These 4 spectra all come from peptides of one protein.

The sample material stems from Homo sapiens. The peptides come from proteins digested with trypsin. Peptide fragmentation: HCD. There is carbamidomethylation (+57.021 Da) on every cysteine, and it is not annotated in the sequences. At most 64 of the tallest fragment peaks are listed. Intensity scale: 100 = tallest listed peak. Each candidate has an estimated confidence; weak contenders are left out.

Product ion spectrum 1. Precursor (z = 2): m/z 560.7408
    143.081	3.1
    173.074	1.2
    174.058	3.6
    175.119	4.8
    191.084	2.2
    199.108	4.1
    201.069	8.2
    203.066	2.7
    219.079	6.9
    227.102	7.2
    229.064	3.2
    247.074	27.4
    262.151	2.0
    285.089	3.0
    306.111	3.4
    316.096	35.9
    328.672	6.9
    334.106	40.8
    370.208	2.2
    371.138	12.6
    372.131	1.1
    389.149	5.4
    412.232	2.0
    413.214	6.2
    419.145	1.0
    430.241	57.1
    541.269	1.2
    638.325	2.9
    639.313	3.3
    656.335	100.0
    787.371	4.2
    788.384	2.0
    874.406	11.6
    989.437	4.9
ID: MDSMPEPASR - firm
Fragment assignments: 656.335 [y6]; 430.241 [y4]; 334.106 [b3]; 316.096 [b3-H2O]; 247.074 [b2]; 874.406 [y8]; 227.102 [internal-PE]; 328.672 [y6++]; 219.079 [a2]; 413.214 [y4-NH3]; 989.437 [y9]; 175.119 [y1]; 787.371 [y7]; 199.108 [internal-PE-CO]; 306.111 [a3]; 639.313 [y6-NH3]; 229.064 [b2-H2O]; 638.325 [y6-H2O]; 203.066 [internal-DS]; 412.232 [y4-H2O]; 262.151 [y2]; 541.269 [y5-H2O]

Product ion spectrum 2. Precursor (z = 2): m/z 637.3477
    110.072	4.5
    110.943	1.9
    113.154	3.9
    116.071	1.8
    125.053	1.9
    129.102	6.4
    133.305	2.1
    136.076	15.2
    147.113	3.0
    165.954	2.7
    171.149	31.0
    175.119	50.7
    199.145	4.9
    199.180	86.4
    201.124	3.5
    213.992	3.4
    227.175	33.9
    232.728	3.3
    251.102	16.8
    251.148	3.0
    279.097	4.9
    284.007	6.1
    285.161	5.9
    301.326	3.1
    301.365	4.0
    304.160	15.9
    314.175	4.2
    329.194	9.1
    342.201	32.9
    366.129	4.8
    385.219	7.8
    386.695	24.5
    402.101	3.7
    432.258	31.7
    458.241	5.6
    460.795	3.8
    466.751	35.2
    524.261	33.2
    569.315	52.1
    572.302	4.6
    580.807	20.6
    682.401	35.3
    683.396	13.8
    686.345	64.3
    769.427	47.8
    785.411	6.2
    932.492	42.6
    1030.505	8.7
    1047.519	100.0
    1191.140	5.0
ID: LLDYSLHKER - firm
Fragment assignments: 1047.519 [y8]; 199.180 [a2]; 569.315 [y4]; 175.119 [y1]; 769.427 [y6]; 932.492 [y7]; 682.401 [y5]; 466.751 [y7++]; 227.175 [b2]; 524.261 [y8++]; 342.201 [b3]; 432.258 [y3]; 580.807 [y9++]; 251.102 [internal-YS]; 304.160 [y2]; 136.076 [imm Y]; 1030.505 [y8-NH3]; 385.219 [y6++]; 458.241 [y7-NH3++]; 279.097 [internal-DY]; 366.129 [internal-DYS]; 572.302 [y9-NH3++]; 110.072 [imm H]; 201.124 [internal-SL]; 251.148 [internal-LH]

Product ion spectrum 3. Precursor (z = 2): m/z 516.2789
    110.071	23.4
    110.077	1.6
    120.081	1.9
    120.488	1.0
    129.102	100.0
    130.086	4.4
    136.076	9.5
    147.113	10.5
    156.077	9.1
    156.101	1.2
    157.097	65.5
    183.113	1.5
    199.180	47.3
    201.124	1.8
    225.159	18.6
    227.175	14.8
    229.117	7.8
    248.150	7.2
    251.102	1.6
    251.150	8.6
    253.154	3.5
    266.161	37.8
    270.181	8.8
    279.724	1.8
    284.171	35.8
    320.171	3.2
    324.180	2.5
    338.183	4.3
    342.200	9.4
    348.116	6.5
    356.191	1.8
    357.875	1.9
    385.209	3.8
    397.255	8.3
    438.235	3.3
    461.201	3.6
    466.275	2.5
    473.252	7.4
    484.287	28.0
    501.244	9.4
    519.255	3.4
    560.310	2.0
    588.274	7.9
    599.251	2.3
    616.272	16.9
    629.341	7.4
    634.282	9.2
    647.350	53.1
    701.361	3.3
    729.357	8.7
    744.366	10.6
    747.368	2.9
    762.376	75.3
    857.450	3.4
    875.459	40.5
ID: [Carbamyl]-LLDYSLHK - firm
Fragment assignments: 129.102 [a1]; 762.376 [y6]; 157.097 [b1]; 647.350 [y5]; 875.459 [y7]; 266.161 [y2-H2O]; 284.171 [y2]; 484.287 [y4]; 110.071 [imm H]; 744.366 [y6-H2O]; 147.113 [y1]; 136.076 [imm Y]; 501.244 [internal-YSLH]; 270.181 [b2]; 251.150 [internal-LH]; 397.255 [y3]; 229.117 [internal-LD]; 629.341 [y5-H2O]; 130.086 [y1-NH3]; 338.183 [internal-SLH]; 385.209 [b3]; 857.450 [y7-H2O]; 438.235 [y7++]; 320.171 [internal-SLH-H2O]; 466.275 [y4-H2O]; 324.180 [y5++]; 201.124 [internal-SL]; 251.102 [internal-YS]; 183.113 [internal-SL-H2O]

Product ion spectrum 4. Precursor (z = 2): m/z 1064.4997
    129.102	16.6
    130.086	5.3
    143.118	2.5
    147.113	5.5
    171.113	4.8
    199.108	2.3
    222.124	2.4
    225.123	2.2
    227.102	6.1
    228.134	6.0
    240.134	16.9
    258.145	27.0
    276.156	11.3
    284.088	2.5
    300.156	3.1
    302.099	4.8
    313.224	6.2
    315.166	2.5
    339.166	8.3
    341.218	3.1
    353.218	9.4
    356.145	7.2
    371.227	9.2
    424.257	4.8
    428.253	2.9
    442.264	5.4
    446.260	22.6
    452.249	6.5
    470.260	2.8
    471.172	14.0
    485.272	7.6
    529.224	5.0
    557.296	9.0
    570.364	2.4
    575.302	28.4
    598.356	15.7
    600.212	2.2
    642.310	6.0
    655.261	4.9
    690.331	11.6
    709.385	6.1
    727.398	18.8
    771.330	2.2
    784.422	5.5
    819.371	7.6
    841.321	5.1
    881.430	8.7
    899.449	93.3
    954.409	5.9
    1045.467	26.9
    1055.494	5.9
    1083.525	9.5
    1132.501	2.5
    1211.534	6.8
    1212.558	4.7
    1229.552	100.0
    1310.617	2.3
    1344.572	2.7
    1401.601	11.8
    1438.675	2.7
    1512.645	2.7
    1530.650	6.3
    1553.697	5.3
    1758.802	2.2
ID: KELGGLEGDPSPEEDEGIQ[Deamidated]K - firm
Fragment assignments: 1229.552 [y11]; 899.449 [b9]; 575.302 [y5]; 258.145 [b2]; 1045.467 [y9]; 446.260 [y4]; 727.398 [b7]; 240.134 [b2-H2O]; 129.102 [y1-H2O]; 598.356 [b6]; 471.172 [internal-PEED]; 1401.601 [y13]; 690.331 [y6]; 276.156 [y2]; 1083.525 [b11]; 353.218 [b3-H2O]; 371.227 [b3]; 557.296 [y5-H2O]; 881.430 [b9-H2O]; 485.272 [b5]; 819.371 [y7]; 356.145 [internal-PEE]; 1211.534 [y11-H2O]; 1530.650 [y14]; 227.102 [internal-PE]; 709.385 [b7-H2O]; 228.134 [internal-LGG]; 1055.494 [prec-H2O++]; 784.422 [b8]; 147.113 [y1]; 1553.697 [b15]; 130.086 [y1-NH3]; 655.261 [internal-PSPEED]; 171.113 [internal-LG]; 302.099 [internal-EGD]; 300.156 [internal-ELG]; 341.218 [internal-LGGL]; 428.253 [b4]; 1344.572 [y12]; 1438.675 [b14]; 1512.645 [y14-H2O]; 284.088 [internal-EGD-H2O]; 1132.501 [y10]; 143.118 [internal-LG-CO]; 570.364 [a6]; 199.108 [internal-PE-CO]; 600.212 [internal-PEEDE]

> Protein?
Protein canopy homolog 3 (CNPY3, Q9BT09).

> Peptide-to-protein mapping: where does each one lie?
MDSMPEPASR (1-10), LLDYSLHK (107-114), LLDYSLHKER (107-116), KELGGLEGDPSPEEDEGIQK (247-266).

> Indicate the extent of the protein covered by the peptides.
14% of the protein: 40 of 278 residues.